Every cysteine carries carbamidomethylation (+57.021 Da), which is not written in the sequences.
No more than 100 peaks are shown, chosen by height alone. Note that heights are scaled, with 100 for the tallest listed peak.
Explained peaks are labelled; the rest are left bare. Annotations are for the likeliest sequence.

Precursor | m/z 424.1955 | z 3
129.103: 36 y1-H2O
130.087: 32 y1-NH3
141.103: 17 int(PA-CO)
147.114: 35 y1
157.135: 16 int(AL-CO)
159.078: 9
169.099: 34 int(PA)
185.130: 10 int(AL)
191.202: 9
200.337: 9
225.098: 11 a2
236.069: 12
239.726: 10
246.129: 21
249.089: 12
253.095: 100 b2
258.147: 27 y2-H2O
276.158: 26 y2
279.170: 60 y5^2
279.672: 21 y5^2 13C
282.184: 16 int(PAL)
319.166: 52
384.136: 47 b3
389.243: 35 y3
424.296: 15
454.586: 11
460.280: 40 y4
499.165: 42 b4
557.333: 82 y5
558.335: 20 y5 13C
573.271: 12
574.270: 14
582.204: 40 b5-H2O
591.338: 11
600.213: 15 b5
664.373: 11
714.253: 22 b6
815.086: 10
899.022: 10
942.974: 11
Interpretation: DHMDTNPALEK - 99%
Calculated monoisotopic mass: 1269.5660 Da | Intensity explained: 77% | Cleavages seen: 9 of 10 | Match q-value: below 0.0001 | Protein match: 60S acidic ribosomal protein P0 (LOC113492956, A0A7E5VDX7) | Residues: 67-77 | Species: Trichoplusia ni | Order not fixed by the main ion series: D1-H2

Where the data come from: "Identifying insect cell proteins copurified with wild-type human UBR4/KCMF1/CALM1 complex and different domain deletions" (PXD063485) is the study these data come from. Source organism: Trichoplusia ni. Sample conditions: strain: High Five cells; material: purified recombinant human UBR4/KCMF1/CALM1 complex with copurified insect proteins; extract: HisTrap affinity and size-exclusion purification. The peptides come from proteins digested with trypsin. For these measurements the instrument was Orbitrap Exploris 480 and fragmentation was done by HCD.